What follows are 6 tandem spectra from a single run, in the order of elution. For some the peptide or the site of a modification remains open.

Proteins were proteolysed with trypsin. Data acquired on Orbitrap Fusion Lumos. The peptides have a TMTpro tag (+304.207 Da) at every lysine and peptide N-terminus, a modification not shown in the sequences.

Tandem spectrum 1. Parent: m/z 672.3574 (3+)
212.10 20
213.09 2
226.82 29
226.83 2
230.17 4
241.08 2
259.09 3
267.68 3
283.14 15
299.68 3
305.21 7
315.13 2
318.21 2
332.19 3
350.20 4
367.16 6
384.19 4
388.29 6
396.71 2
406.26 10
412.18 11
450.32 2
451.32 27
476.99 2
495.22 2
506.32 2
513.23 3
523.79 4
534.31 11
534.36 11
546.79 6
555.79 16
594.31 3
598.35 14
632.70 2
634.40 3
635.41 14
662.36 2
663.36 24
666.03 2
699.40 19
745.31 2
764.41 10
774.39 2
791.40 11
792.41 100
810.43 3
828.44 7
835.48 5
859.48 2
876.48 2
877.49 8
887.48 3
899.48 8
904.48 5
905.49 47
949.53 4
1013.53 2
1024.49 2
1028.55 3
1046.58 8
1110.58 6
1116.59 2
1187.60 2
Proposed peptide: TQQ[+0.9840]EIPNAETM[+15.9949]K (prob. 0.85); TQ[+0.9840]QEIPNAETM[+15.9949]K (prob. 0.10)
Too few site-determining ions to place the modification firmly.
Calculated mass: 2014.0538 Da
Precursor mass error: -1.7 ppm
Matched intensity: 74%
Precursor neutral mass: 2014.050 Da
Order not shown by the fragments: Q2-Q3
What each peak is (first sequence):
212.10	int PN
241.08	int Q[+0.9840]E-H2O
259.09	int Q[+0.9840]E
267.68	y2-CH4SO++
283.14	int PNA
299.68	y2++
305.21	whole tag
315.13	int NAE
318.21	y3-CH4SO++
350.20	y3++
406.26	b1+
412.18	int PNAE
451.32	y1+
506.32	a2+
513.23	int PNAET
523.79	y7-CH4SO++
546.79	y7-H2O++
555.79	y7++
598.35	y2+
663.36	b3+
699.40	y3+
764.41	a4+
774.39	b4-H2O+
792.41	b4+
810.43	y4-H2O+
828.44	y4+
835.48	y5-CH4SO+
877.49	a5+
887.48	b5-H2O+
899.48	y5+
905.49	b5+
949.53	y6-CH4SO+
1013.53	y6+
1046.58	y7-CH4SO+
1110.58	y7+
1116.59	b7+

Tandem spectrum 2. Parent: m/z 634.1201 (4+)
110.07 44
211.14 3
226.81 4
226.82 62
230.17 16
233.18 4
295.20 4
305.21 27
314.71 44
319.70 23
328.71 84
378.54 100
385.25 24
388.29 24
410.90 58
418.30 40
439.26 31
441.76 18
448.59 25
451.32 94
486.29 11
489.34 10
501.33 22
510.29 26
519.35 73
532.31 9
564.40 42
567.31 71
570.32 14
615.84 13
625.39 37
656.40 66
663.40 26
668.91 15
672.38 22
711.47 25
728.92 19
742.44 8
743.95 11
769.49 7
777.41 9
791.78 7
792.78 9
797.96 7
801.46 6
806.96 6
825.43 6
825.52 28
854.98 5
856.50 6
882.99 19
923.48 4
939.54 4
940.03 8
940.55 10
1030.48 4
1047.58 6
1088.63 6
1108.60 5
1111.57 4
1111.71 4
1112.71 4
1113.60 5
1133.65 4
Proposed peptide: LTHIYDKNN[+0.9840]NFLK (prob. 0.80); LTHIYDKN[+0.9840]NNFLK (prob. 0.15)
Too few site-determining ions to place the modification firmly.
Precursor neutral mass: 2532.451 Da
What each peak is (first sequence):
110.07	imm(H)
305.21	whole tag
319.70	b3-H2O++
328.71	b3++
385.25	b4++
418.30	b1+
451.32	y1+
501.33	b2-H2O+
519.35	b2+
564.40	y2+
570.32	b9+++
656.40	b3+
672.38	y11+++
711.47	y3+
743.95	y7++
769.49	b4+
777.41	int DKNN[+0.9840]
801.46	y8++
825.52	y4+
854.98	b9++
882.99	y9++
939.54	y10++
940.03	y10++ 13C
940.55	y5+
1047.58	b6+

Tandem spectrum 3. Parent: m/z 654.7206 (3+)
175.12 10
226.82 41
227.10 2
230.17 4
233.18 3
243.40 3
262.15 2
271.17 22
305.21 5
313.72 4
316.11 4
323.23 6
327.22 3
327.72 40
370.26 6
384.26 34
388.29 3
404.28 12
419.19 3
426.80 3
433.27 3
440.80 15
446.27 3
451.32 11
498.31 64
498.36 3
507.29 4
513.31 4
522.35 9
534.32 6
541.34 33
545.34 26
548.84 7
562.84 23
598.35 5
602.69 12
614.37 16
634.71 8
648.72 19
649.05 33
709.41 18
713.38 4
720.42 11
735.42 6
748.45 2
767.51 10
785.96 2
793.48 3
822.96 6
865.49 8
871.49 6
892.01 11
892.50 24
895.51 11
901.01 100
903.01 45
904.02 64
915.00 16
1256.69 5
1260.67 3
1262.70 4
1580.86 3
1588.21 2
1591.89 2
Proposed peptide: SLTEIKDVLASR and a sodium ion in place of a proton (+21.982 Da), position not fixed by the fragments (prob. 0.65)
Precursor neutral mass: 1961.140 Da
What each peak is:
175.12	y1+
262.15	y2+
305.21	whole tag
446.27	y4+
545.34	y5+
614.37	y8++
648.72	parent-H2O+++
649.05	parent-NH3+++
709.41	b7++
735.42	b4+
785.96	y11++

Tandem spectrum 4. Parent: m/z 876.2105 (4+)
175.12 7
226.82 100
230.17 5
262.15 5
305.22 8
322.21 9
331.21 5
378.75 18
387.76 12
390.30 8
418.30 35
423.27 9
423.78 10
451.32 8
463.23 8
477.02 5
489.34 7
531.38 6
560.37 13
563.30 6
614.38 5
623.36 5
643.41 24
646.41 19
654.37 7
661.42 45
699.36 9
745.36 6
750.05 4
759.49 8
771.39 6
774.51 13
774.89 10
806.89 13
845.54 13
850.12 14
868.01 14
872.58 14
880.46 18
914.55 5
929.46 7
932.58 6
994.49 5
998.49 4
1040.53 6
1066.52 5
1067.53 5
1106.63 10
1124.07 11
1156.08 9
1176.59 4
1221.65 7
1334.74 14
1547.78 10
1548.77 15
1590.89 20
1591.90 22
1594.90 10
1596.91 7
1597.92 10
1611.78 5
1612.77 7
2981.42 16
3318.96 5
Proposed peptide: IAATLASTGTPAFFVHPAEALHGDLGM[+15.9949]IESR at M+1 (prob. 0.75); IAATLASTGTPAFFVHPAEALH[+15.9949]GDLGMIESR at M+1 (prob. 0.10)
Too few site-determining ions to place the modification firmly.
Precursor neutral mass: 3500.813 Da (M+1 peak)
What each peak is (first sequence):
175.12	y1+
262.15	y2+
305.22	whole tag
390.30	a1+
418.30	b1+
463.23	int PAFF
489.34	b2+
560.37	b3+
643.41	b4-H2O+
661.42	b4+
699.36	int PAFFVH
774.51	b5+
845.54	b6+
929.46	y9-CH4SO+
932.58	b7+
1547.78	y15-CH4SO+
1548.77	y15-CH4SO+ 13C
1611.78	y15+
1612.77	y15+ 13C

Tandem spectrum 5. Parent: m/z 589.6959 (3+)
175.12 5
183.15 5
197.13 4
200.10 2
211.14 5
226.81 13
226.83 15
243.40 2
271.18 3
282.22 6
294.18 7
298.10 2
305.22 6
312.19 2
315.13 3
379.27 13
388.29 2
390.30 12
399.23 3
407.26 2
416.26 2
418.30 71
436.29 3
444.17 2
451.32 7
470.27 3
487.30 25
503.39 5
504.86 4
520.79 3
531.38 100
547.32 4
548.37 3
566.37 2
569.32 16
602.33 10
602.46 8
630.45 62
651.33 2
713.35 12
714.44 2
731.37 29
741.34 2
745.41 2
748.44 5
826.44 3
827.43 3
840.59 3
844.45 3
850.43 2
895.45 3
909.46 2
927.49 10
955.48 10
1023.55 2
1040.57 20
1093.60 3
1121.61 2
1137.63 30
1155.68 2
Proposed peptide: ILVPLT[-18.0106]IEDAQIR (prob. 0.90)
Calculated mass: 1766.0627 Da
Precursor mass error: +1.8 ppm
Matched intensity: 81%
Precursor neutral mass: 1766.066 Da
Order not shown by the fragments: Q11-I12
What each peak is:
175.12	y1+
183.15	int PL-CO
197.13	int VP
200.10	int AQ
211.14	int PL
271.18	y2-NH3+
294.18	int PLT[-18.0106]
305.22	whole tag
315.13	int DAQ
390.30	a1+
399.23	y3-NH3+
407.26	int PLT[-18.0106]I
416.26	y3+
418.30	b1+
444.17	int EDAQ
470.27	y4-NH3+
487.30	y4+
503.39	a2+
520.79	y9++
531.38	b2+
569.32	y10++
602.33	y5+
602.46	a3+
630.45	b3+
651.33	int PLT[-18.0106]IED
713.35	y6-H2O+
731.37	y6+
826.44	y7-H2O+
827.43	y7-NH3+
840.59	b5+
844.45	y7+
927.49	y8+
1023.55	y9-NH3+
1040.57	y9+
1137.63	y10+

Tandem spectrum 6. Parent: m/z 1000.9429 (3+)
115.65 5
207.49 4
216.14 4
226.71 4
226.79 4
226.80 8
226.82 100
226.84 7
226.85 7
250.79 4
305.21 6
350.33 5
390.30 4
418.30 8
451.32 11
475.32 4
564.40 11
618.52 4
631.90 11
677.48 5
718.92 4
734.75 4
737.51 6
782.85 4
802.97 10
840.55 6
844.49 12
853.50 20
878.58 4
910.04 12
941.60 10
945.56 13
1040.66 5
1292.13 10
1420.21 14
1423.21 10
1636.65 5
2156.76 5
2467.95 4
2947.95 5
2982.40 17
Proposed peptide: KPTIVN[+0.9840]NVETLAAVTYIIK (prob. 0.90)
Calculated mass: 2999.8092 Da
Precursor mass error: -0.8 ppm
Matched intensity: 35%
Precursor neutral mass: 2999.807 Da
Order not shown by the fragments: P2-N6, N7-E9
What each peak is:
305.21	whole tag
451.32	y1+
564.40	y2+
631.90	b6++
677.48	y3+
737.51	b1+
802.97	b9++
840.55	y4+
844.49	b10-H2O++
853.50	b10++
910.04	b11++
941.60	y5+
945.56	b12++
1040.66	y6+